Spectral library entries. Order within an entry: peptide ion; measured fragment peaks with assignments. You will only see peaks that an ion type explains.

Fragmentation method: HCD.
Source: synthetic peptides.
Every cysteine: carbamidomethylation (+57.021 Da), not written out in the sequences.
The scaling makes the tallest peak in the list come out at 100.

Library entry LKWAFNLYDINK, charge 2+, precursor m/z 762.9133
129.102 90 y1-H2O
130.086 2 y1-NH3
147.113 7 y1
159.092 3 imm. W
225.159 4 b2-NH3
242.186 62 b2
243.144 1 y2-H2O
244.129 4 y2-NH3
258.123 3 int WA
261.155 20 y2
374.239 16 y3
386.217 2 int KWA
405.191 2 int WAF
410.254 3 b3-H2O
428.265 24 b3
471.307 1 a4
482.276 2 b4-NH3
489.266 13 y4
499.302 13 b4
533.287 1 int KWAF
576.299 2 b9 2+
618.378 2 a5
633.811 3 y10-NH3 2+
642.323 9 y10 2+
646.370 9 b5
652.329 14 y5
697.863 2 y11-NH3 2+
706.372 29 y11 2+
743.386 2 b6-NH3
760.414 4 b6
765.413 10 y6
856.465 2 b7-NH3
873.496 6 b7
879.456 20 y7
1026.524 32 y8
1036.560 5 b8
1097.561 38 y9
1151.588 11 b9
1236.673 2 a10
1247.651 2 b10-NH3
1264.671 8 b10
1266.614 3 y10-NH3
1283.640 100 y10
1378.714 4 b11
1379.709 5 b11 M+1
Probability: 99%

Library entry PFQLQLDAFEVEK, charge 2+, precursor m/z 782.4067
101.070 6 imm. Q
120.081 6 imm. F
129.102 5 y1-H2O
130.086 3 y1-NH3
147.113 14 y1
214.153 3 int QL-CO
217.133 46 a2
242.149 8 int QL
245.128 42 b2
258.144 9 y2-H2O
276.161 16 y2
345.191 5 a3
353.183 8 y6-NH3 2+
355.175 3 b3-H2O
370.209 3 int QLQ
373.187 100 b3
375.225 17 y3
389.219 3 int FQL
458.276 9 a4
486.272 33 b4
504.266 12 y4
596.317 4 y10 2+
597.308 7 b5-NH3
614.328 30 b5
651.338 35 y5
660.344 11 y11 2+
710.391 4 b6-NH3
722.367 25 y6
727.413 15 b6
733.884 7 y12 2+
773.398 9 precursor-H2O 2+
773.898 42 precursor-NH3 2+
837.398 47 y7
842.434 11 b7
896.449 3 b8-NH3
913.480 8 b8
950.483 68 y8
1060.531 13 b9
1061.521 17 y9-NH3
1078.542 73 y9
1189.582 11 b10
1191.627 71 y10
1288.667 8 b11
1302.665 14 y11-NH3
1319.682 42 y11
1400.674 3 b12-NH3
1417.707 5 b12
1466.762 9 y12
Probability: 99%